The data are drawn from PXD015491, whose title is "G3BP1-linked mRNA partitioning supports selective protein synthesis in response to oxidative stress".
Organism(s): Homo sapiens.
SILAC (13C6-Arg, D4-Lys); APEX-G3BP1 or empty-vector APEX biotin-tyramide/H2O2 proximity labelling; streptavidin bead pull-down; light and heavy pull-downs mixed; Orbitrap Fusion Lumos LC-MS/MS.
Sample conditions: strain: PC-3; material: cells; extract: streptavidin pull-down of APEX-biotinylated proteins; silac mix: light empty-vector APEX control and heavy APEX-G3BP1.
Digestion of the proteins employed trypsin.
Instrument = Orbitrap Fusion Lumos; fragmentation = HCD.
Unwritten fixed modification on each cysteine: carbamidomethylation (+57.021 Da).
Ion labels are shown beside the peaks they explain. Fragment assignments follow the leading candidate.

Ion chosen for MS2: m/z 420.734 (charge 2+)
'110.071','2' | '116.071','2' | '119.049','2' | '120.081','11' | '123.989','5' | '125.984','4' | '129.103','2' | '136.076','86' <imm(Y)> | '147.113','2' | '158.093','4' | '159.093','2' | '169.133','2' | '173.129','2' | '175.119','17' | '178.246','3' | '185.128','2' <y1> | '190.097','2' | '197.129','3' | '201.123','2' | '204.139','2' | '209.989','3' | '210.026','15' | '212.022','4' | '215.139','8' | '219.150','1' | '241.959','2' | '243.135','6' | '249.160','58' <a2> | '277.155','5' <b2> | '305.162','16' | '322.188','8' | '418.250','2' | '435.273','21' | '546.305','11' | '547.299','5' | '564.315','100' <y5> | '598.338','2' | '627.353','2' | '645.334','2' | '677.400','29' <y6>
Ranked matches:
1. YIPPGQR[Label:13C(6)15N(4)]: 0.75
Precursor neutral mass: 839.453 Da